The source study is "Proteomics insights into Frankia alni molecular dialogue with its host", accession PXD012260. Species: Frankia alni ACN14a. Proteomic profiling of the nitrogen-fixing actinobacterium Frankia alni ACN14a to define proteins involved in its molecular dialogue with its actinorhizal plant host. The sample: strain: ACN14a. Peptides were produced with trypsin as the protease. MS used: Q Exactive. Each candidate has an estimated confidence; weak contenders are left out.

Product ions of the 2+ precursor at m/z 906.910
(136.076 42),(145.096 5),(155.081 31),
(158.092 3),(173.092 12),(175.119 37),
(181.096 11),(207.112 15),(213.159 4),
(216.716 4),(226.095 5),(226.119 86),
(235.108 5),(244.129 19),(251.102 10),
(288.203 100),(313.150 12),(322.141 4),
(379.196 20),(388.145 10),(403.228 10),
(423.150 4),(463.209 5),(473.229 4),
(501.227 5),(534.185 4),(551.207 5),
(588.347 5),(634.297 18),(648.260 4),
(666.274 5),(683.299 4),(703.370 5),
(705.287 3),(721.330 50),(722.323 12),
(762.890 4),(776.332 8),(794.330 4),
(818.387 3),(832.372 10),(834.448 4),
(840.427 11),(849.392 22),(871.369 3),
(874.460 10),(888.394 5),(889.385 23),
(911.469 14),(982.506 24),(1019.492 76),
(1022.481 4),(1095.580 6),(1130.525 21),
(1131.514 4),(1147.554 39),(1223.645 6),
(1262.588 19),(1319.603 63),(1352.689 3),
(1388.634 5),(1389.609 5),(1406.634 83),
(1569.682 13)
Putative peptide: ATAYSGDQIGQSC[Carbamidomethyl]ADLR
Assignment confidence: firm
Alternatives: none found
Modifications: carbamidomethylation on C13
Chemical formula: C73H117N23O29S
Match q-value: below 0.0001
From protein: Peptidase M48 domain-containing protein (FRAAL3843, Q0RJ28)
Protein's organism: Frankia alni
Order taken from the database: A1-T2, I9-G10, C13-A14
Peak labels:
136.076  Imm-Y
145.096  a2
155.081  b2-H2O
158.092  y1-NH3
173.092  b2
175.119  y1
207.112  internal-AY-CO
226.119  b3-H2O
235.108  internal-AY
244.129  b3
251.102  internal-YS
288.203  y2
322.141  internal-AYS
388.145  internal-SGDQ
403.228  y3
423.150  internal-YSGD
634.297  y5
648.260  b7-H2O
666.274  b7
721.330  y6
794.330  b8
832.372  y7-NH3
849.392  y7
888.394  y8-H2O
889.385  y8-NH3
1019.492  y9
1130.525  y10-NH3
1147.554  y10
1262.588  y11
1319.603  y12
1388.634  y13-H2O
1389.609  y13-NH3
1406.634  y13
1569.682  y14